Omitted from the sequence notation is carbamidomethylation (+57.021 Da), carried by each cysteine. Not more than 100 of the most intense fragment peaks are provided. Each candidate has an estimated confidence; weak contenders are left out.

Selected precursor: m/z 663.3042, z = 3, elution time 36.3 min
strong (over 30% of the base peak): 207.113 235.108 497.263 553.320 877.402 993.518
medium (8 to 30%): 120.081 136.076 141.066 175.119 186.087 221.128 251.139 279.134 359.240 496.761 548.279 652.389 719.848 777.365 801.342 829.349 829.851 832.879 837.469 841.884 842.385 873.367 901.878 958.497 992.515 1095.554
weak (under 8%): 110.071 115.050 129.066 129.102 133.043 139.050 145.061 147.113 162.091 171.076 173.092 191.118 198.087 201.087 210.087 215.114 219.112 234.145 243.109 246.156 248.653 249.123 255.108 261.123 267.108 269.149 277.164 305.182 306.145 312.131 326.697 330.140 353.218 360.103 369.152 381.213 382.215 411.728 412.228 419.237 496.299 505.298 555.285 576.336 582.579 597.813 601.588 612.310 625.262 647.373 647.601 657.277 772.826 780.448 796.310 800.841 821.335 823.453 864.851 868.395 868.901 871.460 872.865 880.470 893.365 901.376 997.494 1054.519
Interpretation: SFAEDDEVHSSHAASLASK
Probability: 99%
Modifications: none | Chemical formula: C83H126N24O33 | Calculated monoisotopic mass: 1986.8919 Da | Precursor mass error: -0.6 ppm | Intensity explained: 36% | Protein: Zuotin and related molecular chaperones (DnaJ superfamily), contains DNA-binding domains (A0A0F7SL72) | Residues: 55-73 | Observed mass: 1986.891 Da
Interpreted peaks:
* 207.113 = a2
* 235.108 = b2
* 877.402 = y17²⁺
* 120.081 = immonium F
* 842.385 = y16²⁺ iso1
* 777.365 = y15²⁺
* 841.884 = y16²⁺
* 548.279 = y11²⁺
* 1095.554 = y11
* 958.497 = y10
* 719.848 = y14²⁺
* 832.879 = y16-H2O²⁺
* 306.145 = b3
* 234.145 = y2
* 110.071 = immonium H
* 129.102 = y1-H2O
* 305.182 = y3
* 147.113 = y1
* 647.373 = y7
* 597.813 = y12²⁺
* 868.901 = y17-H2O²⁺ iso1
* 505.298 = y5
* 576.336 = y6
* 312.131 = int(HSS)
* 871.460 = y9
* 868.395 = y17-H2O²⁺
* 360.103 = int(EDD)

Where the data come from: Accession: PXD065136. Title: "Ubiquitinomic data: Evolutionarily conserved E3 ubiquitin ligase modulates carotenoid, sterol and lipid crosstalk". Species: Phaffia rhodozyma. Digestion enzyme: trypsin. Note that the data were acquired on Q Exactive HF-X with HCD fragmentation.